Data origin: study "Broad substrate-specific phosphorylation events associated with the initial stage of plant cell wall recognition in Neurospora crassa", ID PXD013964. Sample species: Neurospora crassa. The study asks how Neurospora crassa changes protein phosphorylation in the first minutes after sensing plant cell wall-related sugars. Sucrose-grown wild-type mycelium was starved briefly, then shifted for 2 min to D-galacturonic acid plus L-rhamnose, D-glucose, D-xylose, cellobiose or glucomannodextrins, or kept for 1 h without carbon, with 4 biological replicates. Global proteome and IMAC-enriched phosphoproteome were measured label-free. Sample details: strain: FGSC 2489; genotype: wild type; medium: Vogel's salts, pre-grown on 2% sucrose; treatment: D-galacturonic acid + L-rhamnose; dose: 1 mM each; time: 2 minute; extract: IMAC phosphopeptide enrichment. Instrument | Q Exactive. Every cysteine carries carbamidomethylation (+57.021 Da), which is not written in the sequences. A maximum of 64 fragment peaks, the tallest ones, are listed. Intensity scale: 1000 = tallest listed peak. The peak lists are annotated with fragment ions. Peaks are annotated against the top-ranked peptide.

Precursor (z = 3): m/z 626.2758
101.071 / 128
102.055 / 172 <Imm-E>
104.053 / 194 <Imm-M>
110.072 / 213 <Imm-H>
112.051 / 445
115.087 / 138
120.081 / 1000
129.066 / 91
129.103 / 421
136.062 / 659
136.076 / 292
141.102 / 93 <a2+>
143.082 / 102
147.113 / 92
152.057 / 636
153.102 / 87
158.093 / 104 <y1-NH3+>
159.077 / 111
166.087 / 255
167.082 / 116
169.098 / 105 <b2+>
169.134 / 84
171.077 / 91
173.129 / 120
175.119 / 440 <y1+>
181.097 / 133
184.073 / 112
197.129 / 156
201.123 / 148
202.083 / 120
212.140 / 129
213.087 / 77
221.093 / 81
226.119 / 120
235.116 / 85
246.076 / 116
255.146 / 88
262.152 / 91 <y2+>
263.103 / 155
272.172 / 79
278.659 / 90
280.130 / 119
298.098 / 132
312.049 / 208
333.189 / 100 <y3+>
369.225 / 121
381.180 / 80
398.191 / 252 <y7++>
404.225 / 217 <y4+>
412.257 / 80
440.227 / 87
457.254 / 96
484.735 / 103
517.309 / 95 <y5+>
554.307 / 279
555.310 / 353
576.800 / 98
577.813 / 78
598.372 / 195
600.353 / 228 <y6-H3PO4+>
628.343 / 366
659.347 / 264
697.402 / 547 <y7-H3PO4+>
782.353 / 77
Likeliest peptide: APHCPSMETAPT(ph)LAASR
Confidence: very likely, 95%
Other possibilities: -
Calculated mass: 1875.8009 Da; Bonds covered: 7 of 16; Neutral mass: 1875.806 Da; Residues the ladder does not order: A1-P2, H3-A10, P11-T12